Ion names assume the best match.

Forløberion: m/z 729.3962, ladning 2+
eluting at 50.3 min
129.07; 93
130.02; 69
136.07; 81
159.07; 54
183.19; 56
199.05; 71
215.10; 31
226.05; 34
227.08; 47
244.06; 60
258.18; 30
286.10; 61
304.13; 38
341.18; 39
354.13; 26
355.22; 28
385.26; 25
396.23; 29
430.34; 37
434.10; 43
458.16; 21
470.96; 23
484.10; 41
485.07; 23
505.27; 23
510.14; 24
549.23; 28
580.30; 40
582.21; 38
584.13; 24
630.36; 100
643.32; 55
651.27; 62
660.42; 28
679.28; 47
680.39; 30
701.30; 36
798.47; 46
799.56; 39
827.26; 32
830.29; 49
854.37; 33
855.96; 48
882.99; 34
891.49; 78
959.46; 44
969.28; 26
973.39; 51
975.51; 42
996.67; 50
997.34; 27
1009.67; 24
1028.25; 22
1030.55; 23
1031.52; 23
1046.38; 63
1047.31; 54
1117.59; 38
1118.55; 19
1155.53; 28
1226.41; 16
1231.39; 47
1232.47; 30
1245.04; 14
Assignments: 434.10 y4+, 630.36 y6+ +PV, 830.29 y8+ +SL, 959.46 y9+ +E, 1046.38 y10+ +S, 1117.59 y11+ +A, 1231.39 y12+ +N, 227.08 b2+ +LL, 341.18 b3+ +N, 129.07 y1-H2O+, 258.18 y2-H2O+, 199.05 a2+, 1118.55 y11+ 13C, 1232.47 y12+ 13C
Possible peptides:
1) LLNASESLPVSAEK | very high
Matched intensity: 27% | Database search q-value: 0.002 | Protein match: Bromodomain adjacent to zinc finger domain protein 1A (baz1a.S, A0A1L8EZM3) | Protein positions: 941-954 | Precursor neutral mass: 1456.778 Da

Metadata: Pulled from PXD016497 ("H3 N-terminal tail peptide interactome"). The origin of the sample is Xenopus laevis. Experimental condition: material: egg extract; extract: biotinylated H3.3 N-terminal tail peptide pull-down, streptavidin beads. Cleavage enzyme: trypsin. Spectra were recorded on Orbitrap Fusion using HCD fragmentation. Low-resolution MS/MS; allow 0.5 m/z on fragment masses.